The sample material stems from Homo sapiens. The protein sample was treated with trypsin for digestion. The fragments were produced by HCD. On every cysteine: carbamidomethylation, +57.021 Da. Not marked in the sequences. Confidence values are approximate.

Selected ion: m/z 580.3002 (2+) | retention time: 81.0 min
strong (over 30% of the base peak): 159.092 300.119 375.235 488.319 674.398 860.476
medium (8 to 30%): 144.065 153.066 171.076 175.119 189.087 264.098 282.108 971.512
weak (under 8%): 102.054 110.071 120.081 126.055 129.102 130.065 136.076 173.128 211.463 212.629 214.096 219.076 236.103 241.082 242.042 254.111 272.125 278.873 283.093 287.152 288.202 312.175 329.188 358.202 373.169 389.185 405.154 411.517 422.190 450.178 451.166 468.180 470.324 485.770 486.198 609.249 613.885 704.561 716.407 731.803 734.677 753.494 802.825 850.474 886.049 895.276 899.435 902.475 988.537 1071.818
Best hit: [Acetyl]-EQWWLSLR
How sure: 99%
PTMs: acetylation on the N-terminus
Chemical formula: C55H78N14O14
Explained intensity: 73%
From protein: ATP-dependent 6-phosphofructokinase, liver type (PFKL, P17858)
Protein positions: 738-745
Observed mass: 1158.586 Da
Stretches of unproven order: none
Peak identities: 102.054 [imm E], 144.065 [a1], 159.092 [imm W], 175.119 [y1], 272.125 [a2], 282.108 [b2-H2O], 283.093 [b2-NH3], 288.202 [y2], 300.119 [b2], 329.188 [y5-NH3²⁺], 375.235 [y3], 485.770 [y7-H2O²⁺], 486.198 [b3], 488.319 [y4], 674.398 [y5], 860.476 [y6], 971.512 [y7-NH3], 988.537 [y7]